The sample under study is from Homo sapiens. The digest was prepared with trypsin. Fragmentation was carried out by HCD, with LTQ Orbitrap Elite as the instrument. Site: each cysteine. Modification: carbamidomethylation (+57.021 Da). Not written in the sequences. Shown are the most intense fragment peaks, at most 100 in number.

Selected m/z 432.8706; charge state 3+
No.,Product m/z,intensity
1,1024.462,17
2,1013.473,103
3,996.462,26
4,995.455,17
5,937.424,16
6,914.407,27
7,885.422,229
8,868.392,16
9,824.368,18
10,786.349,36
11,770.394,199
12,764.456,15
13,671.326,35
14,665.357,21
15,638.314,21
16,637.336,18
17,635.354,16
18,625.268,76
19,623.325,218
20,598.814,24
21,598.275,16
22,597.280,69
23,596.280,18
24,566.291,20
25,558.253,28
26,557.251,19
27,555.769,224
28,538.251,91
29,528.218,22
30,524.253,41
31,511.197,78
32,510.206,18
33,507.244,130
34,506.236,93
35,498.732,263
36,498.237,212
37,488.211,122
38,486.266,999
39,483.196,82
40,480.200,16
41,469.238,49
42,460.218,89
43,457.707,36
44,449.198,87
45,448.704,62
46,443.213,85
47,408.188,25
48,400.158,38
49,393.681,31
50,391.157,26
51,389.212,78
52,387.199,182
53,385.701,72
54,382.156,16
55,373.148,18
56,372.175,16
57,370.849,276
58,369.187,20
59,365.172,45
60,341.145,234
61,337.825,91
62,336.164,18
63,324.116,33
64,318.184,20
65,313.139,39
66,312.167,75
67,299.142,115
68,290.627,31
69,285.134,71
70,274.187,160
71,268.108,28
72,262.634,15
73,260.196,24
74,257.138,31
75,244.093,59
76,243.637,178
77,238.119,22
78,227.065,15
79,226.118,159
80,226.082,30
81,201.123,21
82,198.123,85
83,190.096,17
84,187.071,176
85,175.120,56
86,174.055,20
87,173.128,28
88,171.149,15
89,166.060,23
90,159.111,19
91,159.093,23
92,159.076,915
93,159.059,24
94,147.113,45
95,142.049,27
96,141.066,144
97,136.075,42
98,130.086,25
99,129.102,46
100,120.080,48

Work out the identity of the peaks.
274.187  y2 +RV
389.212  y3 +D
486.266  y4 +P
243.637  y4²⁺
623.325  y5 +H
312.167  y5²⁺
770.394  y6 +F
385.701  y6²⁺
885.422  y7 +D
443.213  y7²⁺
1013.473  y8 +Q
507.244  y8²⁺
555.769  y9²⁺ +P
370.849  y9³⁺
187.071  b2 +DA
469.238  y4-NH3
868.392  y7-NH3
996.462  y8-NH3
498.237  y8-H2O²⁺
498.732  y8-NH3²⁺
159.076  a2
198.123  internal PQ-CO
226.118  internal PQ
244.093  internal QD
257.138  internal FH-CO
285.134  internal FH
341.145  internal PQD
369.187  internal PDR
400.158  internal DFH
488.211  internal PQDF
528.218  internal QDFH
625.268  internal PQDFH
120.080  Imm-F

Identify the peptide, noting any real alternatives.
DAPQDFHPDRV [0.99]